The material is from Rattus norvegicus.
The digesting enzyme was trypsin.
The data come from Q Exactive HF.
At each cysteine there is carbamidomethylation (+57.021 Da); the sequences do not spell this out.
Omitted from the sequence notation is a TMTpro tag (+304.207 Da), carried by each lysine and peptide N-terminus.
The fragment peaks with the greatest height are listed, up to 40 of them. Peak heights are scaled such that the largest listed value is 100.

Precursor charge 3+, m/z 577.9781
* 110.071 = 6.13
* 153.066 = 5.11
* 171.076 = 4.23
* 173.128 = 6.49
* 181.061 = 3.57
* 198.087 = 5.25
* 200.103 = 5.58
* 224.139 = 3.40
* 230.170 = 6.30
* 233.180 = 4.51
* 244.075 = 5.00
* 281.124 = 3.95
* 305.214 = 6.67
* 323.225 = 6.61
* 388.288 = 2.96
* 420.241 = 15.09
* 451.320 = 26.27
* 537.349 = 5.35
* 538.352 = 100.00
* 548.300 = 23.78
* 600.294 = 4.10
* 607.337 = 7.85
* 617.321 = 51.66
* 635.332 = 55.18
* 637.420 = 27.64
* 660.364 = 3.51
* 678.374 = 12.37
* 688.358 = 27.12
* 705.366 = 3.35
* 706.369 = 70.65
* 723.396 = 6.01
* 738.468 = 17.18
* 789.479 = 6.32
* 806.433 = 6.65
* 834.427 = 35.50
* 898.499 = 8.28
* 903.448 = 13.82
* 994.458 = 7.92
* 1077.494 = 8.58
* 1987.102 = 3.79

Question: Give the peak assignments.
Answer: {"y2": 538.352, "b4": 706.369, "b3": 635.332, "b3-H2O": 617.321, "b5": 834.427, "y3": 637.420, "b4-H2O": 688.358, "y1": 451.320, "b2": 548.300, "y4": 738.468, "b1": 420.241, "a4": 678.374, "b7-H2O": 1077.494, "y5": 898.499, "b6": 994.458, "a3": 607.337, "whole tag": 305.214, "a5": 806.433, "internal-AQ": 200.103}

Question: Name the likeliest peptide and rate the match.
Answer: DQSAQCTVSK
ID confidence: 0.99
Other possibilities: none

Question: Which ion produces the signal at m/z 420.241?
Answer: Assignment for m/z 420.241: b1, i.e. the first residue (D), charge 1+.